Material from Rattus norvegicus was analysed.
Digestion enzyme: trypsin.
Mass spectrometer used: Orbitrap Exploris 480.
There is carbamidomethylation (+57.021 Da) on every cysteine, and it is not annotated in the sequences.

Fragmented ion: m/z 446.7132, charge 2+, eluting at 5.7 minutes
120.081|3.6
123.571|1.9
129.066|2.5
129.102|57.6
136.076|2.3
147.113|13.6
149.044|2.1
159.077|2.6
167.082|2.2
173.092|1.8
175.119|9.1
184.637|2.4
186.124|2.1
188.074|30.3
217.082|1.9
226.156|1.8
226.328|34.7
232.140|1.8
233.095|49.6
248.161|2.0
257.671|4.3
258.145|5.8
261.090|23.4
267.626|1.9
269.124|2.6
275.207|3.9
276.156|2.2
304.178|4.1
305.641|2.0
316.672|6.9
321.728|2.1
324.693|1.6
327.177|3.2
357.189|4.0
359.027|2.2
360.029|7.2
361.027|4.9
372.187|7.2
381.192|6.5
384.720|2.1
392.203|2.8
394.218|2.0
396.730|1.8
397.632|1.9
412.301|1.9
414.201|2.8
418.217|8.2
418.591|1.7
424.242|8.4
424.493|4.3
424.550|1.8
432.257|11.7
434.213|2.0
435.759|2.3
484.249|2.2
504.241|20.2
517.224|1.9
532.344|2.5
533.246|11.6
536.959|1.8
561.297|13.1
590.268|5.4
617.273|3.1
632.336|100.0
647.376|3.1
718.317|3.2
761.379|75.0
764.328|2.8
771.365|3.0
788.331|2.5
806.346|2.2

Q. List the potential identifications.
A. MEAEREK (confidence 0.99)

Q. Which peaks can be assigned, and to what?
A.
* 147.113 = y1 +K
* 276.156 = y2 +E
* 432.257 = y3 +R
* 561.297 = y4 +E
* 632.336 = y5 +A
* 316.672 = y5^2+
* 761.379 = y6 +E
* 381.192 = y6^2+
* 261.090 = b2 +ME
* 617.273 = b5 +AER
* 129.102 = y1-H2O
* 258.145 = y2-H2O
* 372.187 = y6-H2O^2+
* 233.095 = a2
* 357.189 = internal AER

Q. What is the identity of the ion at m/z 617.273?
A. Peak at m/z 617.273, assigned b5: the first 5 residues (MEAER), charge 1+.